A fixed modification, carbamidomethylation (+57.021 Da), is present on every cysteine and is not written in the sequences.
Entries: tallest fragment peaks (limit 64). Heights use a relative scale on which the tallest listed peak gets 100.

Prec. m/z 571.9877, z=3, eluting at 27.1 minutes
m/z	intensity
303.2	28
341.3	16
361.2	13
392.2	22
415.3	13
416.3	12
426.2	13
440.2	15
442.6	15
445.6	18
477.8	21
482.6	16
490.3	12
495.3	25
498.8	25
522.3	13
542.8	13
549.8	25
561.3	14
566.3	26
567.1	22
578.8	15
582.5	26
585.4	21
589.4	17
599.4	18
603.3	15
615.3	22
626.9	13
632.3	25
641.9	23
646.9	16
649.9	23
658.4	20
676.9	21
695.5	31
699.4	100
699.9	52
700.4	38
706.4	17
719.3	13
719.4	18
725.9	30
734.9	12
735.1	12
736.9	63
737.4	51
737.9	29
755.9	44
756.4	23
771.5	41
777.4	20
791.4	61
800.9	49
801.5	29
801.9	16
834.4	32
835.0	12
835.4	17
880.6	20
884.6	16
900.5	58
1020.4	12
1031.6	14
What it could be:
#1 IKLKVIGQDSSEIHF (0.99)
Theoretical neutral mass: 1712.9461 Da | Mass error: -2.8 ppm | Matched intensity: 23% | Bond coverage: 10 of 14 | Protein match: Small ubiquitin-related modifier 1 (SUMO1, P63165) | Position in protein: 22-36 | Species: Homo sapiens | Observed mass: 1712.941 Da | Residues the ladder does not order: L3-V5, G7-Q8, H14-F15
Peak annotations:
303.2 y2
416.3 y3
582.5 b5
585.4 b11 2+
632.3 y5
649.9 b12 2+
695.5 b6
706.4 b13 2+
719.4 y6
736.9 y13 2+
800.9 y14 2+
834.4 y7
880.6 b8

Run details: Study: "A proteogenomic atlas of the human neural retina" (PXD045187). Derived from Homo sapiens. Enzyme used for proteolysis: chymotrypsin. The instrument was timsTOF Pro 2. MS2 resolution: low (0.5 m/z tolerance).